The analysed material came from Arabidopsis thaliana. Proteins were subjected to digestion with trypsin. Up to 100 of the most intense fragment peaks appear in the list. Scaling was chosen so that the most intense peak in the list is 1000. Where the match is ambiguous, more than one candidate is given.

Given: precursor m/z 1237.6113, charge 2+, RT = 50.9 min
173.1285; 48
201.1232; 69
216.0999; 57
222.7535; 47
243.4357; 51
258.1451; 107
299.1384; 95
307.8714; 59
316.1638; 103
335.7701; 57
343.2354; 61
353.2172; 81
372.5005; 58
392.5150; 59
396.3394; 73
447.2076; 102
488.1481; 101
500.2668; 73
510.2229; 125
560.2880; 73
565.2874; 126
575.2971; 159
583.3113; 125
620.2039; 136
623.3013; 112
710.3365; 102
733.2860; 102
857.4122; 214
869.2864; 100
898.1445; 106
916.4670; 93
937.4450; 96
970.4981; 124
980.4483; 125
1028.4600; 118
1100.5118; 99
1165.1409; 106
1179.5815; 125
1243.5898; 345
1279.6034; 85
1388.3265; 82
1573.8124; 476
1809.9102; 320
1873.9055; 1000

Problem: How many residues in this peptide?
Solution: It contains 23 residues.

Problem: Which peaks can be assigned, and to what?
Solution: y4 at 510.22, y5 at 623.30, y6 at 710.34, y7 at 857.41, y8 at 970.50, y11 at 1243.59, y17 at 1873.91, y17^2+ at 937.45, b2 at 201.12, b3 at 258.15, b5 at 500.27, b9 at 916.47, y11-CH4SO at 1179.58, y17-CH4SO at 1809.91, y20-NH3^2+ at 1100.51, b4-H2O at 353.22, b6-H2O at 583.31, a2 at 173.13, int. AGS at 216.10, int. PFA at 316.16, int. PFAM at 447.21, int. PFAMI at 560.29

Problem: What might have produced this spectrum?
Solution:
  SLGLETPFAMIAGSEIFSLEM(+15.99)SK	0.99

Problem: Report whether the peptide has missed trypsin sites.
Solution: Zero.

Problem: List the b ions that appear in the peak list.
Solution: b2, b3, b5 and b9.